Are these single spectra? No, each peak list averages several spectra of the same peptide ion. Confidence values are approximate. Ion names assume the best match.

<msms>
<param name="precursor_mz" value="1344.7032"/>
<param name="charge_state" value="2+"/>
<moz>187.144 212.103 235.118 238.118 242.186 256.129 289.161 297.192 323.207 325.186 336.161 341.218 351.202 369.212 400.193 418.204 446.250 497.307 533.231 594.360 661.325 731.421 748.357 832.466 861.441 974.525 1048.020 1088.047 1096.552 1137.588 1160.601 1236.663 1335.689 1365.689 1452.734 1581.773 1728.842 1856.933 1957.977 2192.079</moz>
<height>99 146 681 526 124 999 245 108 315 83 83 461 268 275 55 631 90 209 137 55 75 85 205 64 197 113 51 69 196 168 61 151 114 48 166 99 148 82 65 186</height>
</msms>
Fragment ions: 289.161: y3; 418.204: y4; 533.231: y5; 661.325: y6; 748.357: y7; 861.441: y8; 974.525: y9; 1137.588: y10; 1365.689: y12; 1581.773: y14; 1728.842: y15; 1856.933: y16; 1957.977: y17; 1048.020: y18^2+; 2192.079: y19; 1096.552: y19^2+; 1160.601: y20^2+; 256.129: b3; 369.212: b4; 497.307: b5; 594.360: b6; 731.421: b7; 832.466: b8; 1236.663: b11; 1452.734: b13; 400.193: y4-H2O; 1088.047: y19-NH3^2+; 238.118: b3-H2O; 351.202: b4-H2O; 341.218: a4; 1335.689: precursor-H2O^2+; 235.118: PH internal; 242.186: IK internal; 336.161: PHT internal
Peptide: PGTIKPHTKFESEVYILSKDEGGR
Conf.: 0.99
Could also be: -
PTMs: none
Theoretical neutral mass: 2687.3919 Da
Explained intensity: 89%
Bond coverage: 19 of 23

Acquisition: Organism of origin: Escherichia coli. Fragmentation by HCD.